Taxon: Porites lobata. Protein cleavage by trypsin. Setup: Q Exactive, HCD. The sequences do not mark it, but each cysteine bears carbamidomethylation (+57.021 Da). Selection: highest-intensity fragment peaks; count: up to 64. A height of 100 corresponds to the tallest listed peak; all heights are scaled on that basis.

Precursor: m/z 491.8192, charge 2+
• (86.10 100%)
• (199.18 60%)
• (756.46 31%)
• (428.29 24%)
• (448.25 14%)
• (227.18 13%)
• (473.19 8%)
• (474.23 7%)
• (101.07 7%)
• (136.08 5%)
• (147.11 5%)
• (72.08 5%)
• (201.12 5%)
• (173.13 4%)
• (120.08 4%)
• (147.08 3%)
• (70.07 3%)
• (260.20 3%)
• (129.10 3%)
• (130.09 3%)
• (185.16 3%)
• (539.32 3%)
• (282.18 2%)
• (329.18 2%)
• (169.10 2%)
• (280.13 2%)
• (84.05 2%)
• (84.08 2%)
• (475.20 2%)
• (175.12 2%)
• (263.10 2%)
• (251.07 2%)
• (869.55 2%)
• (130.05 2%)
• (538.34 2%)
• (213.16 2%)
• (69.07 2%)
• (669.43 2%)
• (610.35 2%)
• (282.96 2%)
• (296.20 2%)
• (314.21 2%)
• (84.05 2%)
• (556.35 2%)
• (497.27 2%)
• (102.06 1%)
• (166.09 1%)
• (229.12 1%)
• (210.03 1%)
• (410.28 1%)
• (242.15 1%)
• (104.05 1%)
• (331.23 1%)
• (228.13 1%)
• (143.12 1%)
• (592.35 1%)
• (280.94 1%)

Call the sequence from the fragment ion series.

Precursor m/z 491.8192, charge 2+, neutral mass 981.624 Da.

From a start of water plus a proton (19.018), the y ions read from the C-terminal end:
y1 147.11: +128.09 = K
y2 260.20: +113.09 = L/I
y3 331.23: +71.03 = A
y4 428.29: +97.06 = P
y5 556.35: +128.06 = Q
y6 669.43: +113.08 = L/I
y7 756.46: +87.03 = S
y8 869.55: +113.09 = L/I
Going from the last y ion to the whole peptide (MH+): 113.08 = L/I

b series, read from the N-terminus, starting from a proton (1.007):
b2 227.18: +226.17 = tentatively L/I + L/I
b3 314.21: +87.03 = S

The spectrum matches IISLQPALK, whose calculated mass is 981.622 Da. The steps do not tell L from I, so the letters chosen there are not shown by the ladders.

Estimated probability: 0.99
Matched peaks: 86.10 immonium L/I | 199.18 a2 | 756.46 y7 | 428.29 y4 | 227.18 b2 | 101.07 immonium Q | 147.11 y1 | 201.12 internal IS | 173.13 internal IS-CO | 70.07 immonium P | 260.20 y2 | 129.10 y1-H2O | 130.09 y1-NH3 | 539.32 y5-NH3 | 282.18 internal PAL | 329.18 internal SLQ | 169.10 internal PA | 84.05 immonium Q-NH3 | 84.08 immonium K-NH3 | 869.55 y8 | 669.43 y6 | 296.20 b3-H2O | 314.21 b3 | 556.35 y5 | 410.28 y4-H2O | 242.15 internal LQ | 331.23 y3